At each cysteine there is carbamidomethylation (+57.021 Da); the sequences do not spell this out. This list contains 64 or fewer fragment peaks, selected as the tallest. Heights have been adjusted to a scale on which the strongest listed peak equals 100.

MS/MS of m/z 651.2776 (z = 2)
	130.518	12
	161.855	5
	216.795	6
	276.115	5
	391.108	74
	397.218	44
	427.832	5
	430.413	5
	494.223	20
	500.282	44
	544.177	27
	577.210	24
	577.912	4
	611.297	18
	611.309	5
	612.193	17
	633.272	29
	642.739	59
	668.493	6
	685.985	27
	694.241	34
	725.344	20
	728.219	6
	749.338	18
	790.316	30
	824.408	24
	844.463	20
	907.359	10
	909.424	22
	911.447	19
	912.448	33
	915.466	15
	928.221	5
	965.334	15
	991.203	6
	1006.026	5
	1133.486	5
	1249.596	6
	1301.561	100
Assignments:
611.309 y5
725.344 y6
824.408 y7
911.447 y8
391.108 b2
577.210 b4
790.316 b6
494.223 y4-18
544.177 internal Y(ph)SVN
Interpretation: FY(ph)SVNVDYSK - 99%
Formula: C57H81N12O21P
Precursor mass error: +2.3 ppm
Intensity explained: 29%
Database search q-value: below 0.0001
Taxon: Homo sapiens
Order taken from the database: F1-Y2, D7-K10

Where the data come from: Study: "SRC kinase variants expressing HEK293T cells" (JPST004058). The biological material was derived from Homo sapiens. Recorded for this sample: strain: HEK293T; material: cell lysate; extract: TiO2 phosphopeptide enrichment. Digested with trypsin.